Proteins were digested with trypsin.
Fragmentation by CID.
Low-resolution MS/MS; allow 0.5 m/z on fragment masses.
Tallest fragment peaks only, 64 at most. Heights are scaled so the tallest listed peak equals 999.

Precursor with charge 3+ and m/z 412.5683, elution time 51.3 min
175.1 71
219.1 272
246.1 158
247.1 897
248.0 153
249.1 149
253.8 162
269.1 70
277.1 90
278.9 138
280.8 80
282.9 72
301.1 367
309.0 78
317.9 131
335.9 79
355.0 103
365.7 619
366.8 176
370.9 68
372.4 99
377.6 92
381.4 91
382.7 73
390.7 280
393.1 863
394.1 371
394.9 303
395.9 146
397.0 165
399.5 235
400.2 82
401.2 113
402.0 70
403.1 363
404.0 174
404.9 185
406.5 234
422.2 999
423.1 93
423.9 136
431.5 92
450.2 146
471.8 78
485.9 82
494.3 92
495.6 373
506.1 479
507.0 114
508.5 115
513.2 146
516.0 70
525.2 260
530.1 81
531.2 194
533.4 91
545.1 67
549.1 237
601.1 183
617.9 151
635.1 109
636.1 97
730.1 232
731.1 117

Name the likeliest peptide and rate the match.
RIPYAELFAR
Posterior probability: 99%

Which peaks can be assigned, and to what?
246.1 = y2, 301.1 = b5^2, 309.0 = y5-H2O^2, 317.9 = y5^2, 365.7 = b6^2, 393.1 = y3, 406.5 = parent-H2O^3, 422.2 = b7^2, 495.6 = b8^2, 506.1 = y4, 507.0 = y4 iso1, 530.1 = b4, 531.2 = b9^2 or y9-H2O^2, 601.1 = b5, 635.1 = y5, 730.1 = b6, 731.1 = b6 iso1

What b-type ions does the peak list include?
b4, b5, b6, b7 and b8.

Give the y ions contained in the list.
y2, y3, y4 and y5.

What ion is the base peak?
Peak m/z 422.2 -> b7^2: the first 7 residues (RIPYAEL), charge 2+.